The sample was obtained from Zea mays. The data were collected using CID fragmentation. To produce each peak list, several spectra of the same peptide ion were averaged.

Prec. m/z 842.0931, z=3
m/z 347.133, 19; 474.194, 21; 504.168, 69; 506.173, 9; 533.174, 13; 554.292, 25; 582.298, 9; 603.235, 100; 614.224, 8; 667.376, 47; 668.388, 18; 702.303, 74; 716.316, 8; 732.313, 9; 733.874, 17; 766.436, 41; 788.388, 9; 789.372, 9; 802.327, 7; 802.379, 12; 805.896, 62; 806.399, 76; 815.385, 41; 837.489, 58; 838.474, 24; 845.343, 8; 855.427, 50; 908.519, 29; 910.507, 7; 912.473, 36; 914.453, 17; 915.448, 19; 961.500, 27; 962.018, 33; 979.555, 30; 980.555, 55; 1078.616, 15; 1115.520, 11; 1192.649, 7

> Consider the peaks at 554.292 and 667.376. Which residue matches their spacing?
For a gap of 113.084, the match is leucine or isoleucine (L/I), with residue mass 113.084.

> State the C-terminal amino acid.
Lysine (K)

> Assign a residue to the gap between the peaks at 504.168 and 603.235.
Gap of 99.067 observed, consistent with residue mass 99.068 for valine (V).

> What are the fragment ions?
{"y6": 554.292, "y7": 667.376, "y8": 766.436, "y9": 837.489, "y10": 908.519, "y11": 979.555, "y12": 1078.616, "y14": 1192.649, "y17^2": 733.874, "y19^2": 805.896, "y20^2": 855.427, "y22^2": 961.500, "b4": 504.168, "b5": 603.235, "b6": 702.303, "b7": 815.385, "b8": 914.453, "b11": 1115.520, "internal C(+57.02)DVV": 474.194, "y7 M+1": 668.388, "y19^2 M+1": 806.399, "b8 M+1": 915.448, "y22^2 M+1": 962.018}

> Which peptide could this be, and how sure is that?
VEC(+57.02)DVVIVGSGC(+57.02)GGGVAAAVLAAAGHK
Match confidence: 0.99
Other contenders: none found

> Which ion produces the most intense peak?
Peak m/z 603.235 -> b5: the first 5 residues (VECDV), charge 1+.